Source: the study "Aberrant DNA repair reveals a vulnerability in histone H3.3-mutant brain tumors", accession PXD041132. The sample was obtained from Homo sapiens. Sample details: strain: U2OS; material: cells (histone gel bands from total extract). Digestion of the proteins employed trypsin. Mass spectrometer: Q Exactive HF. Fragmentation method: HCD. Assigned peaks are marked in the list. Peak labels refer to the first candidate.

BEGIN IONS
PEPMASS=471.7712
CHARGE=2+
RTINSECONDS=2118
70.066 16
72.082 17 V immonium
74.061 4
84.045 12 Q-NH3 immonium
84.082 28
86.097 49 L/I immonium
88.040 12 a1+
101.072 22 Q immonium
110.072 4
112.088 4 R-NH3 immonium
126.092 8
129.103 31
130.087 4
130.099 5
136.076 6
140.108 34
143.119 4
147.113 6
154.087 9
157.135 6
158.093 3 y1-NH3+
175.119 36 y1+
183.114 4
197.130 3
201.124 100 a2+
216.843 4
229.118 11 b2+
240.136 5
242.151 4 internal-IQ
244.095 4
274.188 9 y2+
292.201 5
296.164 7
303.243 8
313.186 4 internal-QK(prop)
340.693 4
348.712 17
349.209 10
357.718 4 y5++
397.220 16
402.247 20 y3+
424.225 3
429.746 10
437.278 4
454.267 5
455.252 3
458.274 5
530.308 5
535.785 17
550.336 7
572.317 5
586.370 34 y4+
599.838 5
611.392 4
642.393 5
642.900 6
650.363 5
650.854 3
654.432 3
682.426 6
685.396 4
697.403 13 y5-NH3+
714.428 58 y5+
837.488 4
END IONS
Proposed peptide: DIQK(prop)QVR (confidence 90%)
PTMs: propionylation on K4 | Theoretical neutral mass: 941.5294 Da | Precursor error: -1.7 ppm | Share of listed intensity explained: 53% | Cleavages seen: 5 of 6 | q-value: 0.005 | From protein: Delta(24)-sterol reductase (DHCR24, Q15392) | Location: 73-79 | Protein's organism: Homo sapiens | Precursor neutral mass: 941.528 Da